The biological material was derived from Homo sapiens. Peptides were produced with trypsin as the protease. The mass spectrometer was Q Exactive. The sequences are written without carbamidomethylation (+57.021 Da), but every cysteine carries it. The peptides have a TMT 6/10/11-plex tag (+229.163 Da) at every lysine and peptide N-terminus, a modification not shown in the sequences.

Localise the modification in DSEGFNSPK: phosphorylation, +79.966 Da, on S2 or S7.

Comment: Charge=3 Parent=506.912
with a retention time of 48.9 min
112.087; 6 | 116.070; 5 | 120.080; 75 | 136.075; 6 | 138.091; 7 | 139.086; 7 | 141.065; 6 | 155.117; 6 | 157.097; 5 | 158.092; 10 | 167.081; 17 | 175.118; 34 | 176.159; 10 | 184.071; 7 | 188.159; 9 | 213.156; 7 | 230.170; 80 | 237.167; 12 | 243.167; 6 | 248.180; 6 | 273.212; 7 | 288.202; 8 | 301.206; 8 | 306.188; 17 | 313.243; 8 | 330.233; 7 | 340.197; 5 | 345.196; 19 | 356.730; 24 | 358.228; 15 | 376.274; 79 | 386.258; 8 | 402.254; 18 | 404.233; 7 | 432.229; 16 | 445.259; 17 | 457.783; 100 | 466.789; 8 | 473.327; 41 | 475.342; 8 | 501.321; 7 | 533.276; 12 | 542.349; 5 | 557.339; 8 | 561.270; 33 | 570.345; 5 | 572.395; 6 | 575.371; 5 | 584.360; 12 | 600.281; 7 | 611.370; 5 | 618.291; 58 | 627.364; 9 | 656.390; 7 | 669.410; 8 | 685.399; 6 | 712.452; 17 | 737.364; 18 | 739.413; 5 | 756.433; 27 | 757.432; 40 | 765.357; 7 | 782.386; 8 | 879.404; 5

When tested against b2 at 432.229, b3 at 561.270 and b4 at 618.291, the placement at S7 holds and the placement at S2 does not. Modification site S7, peptide DSEGFNS(+79.97)PK.

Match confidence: very high
Assignments: 120.08 -> imm. F, 230.17 -> intact tag, 237.17 -> y2^2, 345.20 -> b1, 376.27 -> y1, 404.23 -> a2, 432.23 -> b2, 473.33 -> y2, 533.28 -> a3, 542.35 -> y3-H3PO4, 561.27 -> b3, 600.28 -> b4-H2O, 618.29 -> b4, 656.39 -> y4-H3PO4, 737.36 -> a5, 765.36 -> b5, 879.40 -> b6